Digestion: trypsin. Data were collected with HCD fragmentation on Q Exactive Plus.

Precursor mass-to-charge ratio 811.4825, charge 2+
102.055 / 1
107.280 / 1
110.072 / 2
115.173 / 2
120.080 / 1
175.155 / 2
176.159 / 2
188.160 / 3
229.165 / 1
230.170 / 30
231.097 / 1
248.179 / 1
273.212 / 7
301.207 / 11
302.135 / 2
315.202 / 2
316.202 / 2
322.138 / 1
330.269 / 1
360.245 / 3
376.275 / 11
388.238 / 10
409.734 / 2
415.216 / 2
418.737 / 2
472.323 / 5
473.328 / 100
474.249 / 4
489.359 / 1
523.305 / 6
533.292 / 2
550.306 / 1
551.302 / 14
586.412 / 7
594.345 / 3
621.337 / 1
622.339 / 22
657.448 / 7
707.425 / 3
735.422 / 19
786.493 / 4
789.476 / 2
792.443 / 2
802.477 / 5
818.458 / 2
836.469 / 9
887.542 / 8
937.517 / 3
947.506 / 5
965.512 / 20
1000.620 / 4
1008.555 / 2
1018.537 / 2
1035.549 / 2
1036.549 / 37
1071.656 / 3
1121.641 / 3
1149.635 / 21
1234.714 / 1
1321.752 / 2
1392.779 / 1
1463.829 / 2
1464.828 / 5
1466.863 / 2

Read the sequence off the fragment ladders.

Precursor: m/z 811.4825; charge: 2+; neutral mass: 1620.950 Da.

The y series goes from the C-terminus, and its starting value is water plus a proton (19.018):
y1 376.275: +357.257 = K(+229.16)
y2 473.328: +97.053 = P
y3 586.412: +113.084 = L/I
y4 657.448: +71.036 = A
y5 786.493: +129.045 = E
y6 887.542: +101.049 = T
y7 1000.620: +113.078 = L/I
y8 1071.656: +71.036 = A
y9 1234.714: +163.058 = Y
y10 1321.752: +87.038 = S
Step from the last y ion to MH+: 300.21 = A with the terminal +229.16

b fragments, read from the N-terminus, starting with one proton (1.007):
b1 301.207: +300.200 = A with the terminal +229.16
b2 388.238: +87.031 = S
b3 551.302: +163.064 = Y
b4 622.339: +71.037 = A
b5 735.422: +113.083 = L/I
b6 836.469: +101.047 = T
b7 965.512: +129.043 = E
b8 1036.549: +71.037 = A
b9 1149.635: +113.086 = L/I
Step from the final b ion to the whole peptide (MH+ - H2O): 454.31 = a gap that may be K(+229.16) + P (this step gives no order)

Matched peptide: [TMT6plex]-ASYALTEAIPK[TMT6plex]. Calculated mass: 1620.949 Da. The masses do not tell L from I, so that choice is not read from the ladders.

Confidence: 99%
Annotation: 102.055 (immonium E), 230.170 (cleaved tag), 231.097 (TE internal), 273.212 (a_1), 301.207 (b_1), 302.135 (TEA internal), 322.138 (SYA internal), 360.245 (a_2), 376.275 (y_1), 388.238 (b_2), 415.216 (ALTE internal), 473.328 (y_2), 523.305 (a_3), 533.292 (b_3-H2O), 551.302 (b_3), 586.412 (y_3), 594.345 (a_4), 622.339 (b_4), 657.448 (y_4), 707.425 (a_5), 735.422 (b_5), 786.493 (y_5), 802.477 (precursor-H2O++), 818.458 (b_6-H2O), 836.469 (b_6), 887.542 (y_6), 937.517 (a_7), 947.506 (b_7-H2O), 965.512 (b_7), 1000.620 (y_7), 1008.555 (a_8), 1018.537 (b_8-H2O), 1036.549 (b_8), 1071.656 (y_8), 1121.641 (a_9), 1149.635 (b_9), 1234.714 (y_9), 1321.752 (y_10)